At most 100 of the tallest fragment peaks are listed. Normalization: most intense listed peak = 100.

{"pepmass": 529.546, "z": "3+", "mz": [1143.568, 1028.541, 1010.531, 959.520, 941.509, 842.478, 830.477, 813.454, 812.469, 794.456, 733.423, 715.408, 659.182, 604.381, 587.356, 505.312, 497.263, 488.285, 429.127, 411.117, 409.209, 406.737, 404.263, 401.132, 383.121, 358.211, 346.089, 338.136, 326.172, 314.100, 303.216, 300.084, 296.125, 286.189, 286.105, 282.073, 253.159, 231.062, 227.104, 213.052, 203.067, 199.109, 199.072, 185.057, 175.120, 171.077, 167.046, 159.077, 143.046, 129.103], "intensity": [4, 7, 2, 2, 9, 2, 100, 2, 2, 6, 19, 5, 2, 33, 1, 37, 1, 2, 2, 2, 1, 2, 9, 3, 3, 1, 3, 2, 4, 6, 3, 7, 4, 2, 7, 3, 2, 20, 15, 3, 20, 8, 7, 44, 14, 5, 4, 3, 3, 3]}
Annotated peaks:
- y1, 175.120
- y2, 303.216
- y3, 404.263
- y4, 505.312
- y4^2, 253.159
- y5, 604.381
- y6, 733.423
- y7, 830.477
- y8, 959.520
- b2, 231.062
- b3, 346.089
- y2-NH3, 286.189
- y4-NH3, 488.285
- y5-NH3, 587.356
- y6-H2O, 715.408
- y6-H2O^2, 358.211
- y7-H2O, 812.469
- y7-NH3, 813.454
- y7-H2O^2, 406.737
- y8-H2O, 941.509
- y9-H3PO4, 1028.541
- y10-H3PO4, 1143.568
- b2-H2O, 213.052
- b6-H3PO4, 659.182
- a2, 203.067
- EP-CO internal, 199.109
- EP internal, 227.104
- PEV internal, 326.172
Interpretation: DDDDS(+79.97)EPEVTTKR 0.99
PTMs: phosphorylation on S5
Elemental formula: C59H96N17O32P
Calculated monoisotopic mass: 1585.6145 Da
Cleavages seen: 10 of 12
From protein: Uncharacterized protein (A0A913WWE5)
Residues: 2802-2814
Observed mass: 1585.616 Da

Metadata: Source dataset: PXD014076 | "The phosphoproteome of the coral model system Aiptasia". Sample origin: Exaiptasia diaphana. Conditions of this sample: material: whole anemones; extract: TiO2 phosphopeptide enrichment after high pH fractionation. The peptides come from proteins digested with trypsin. Note that fragments of known charge are reported as if singly charged.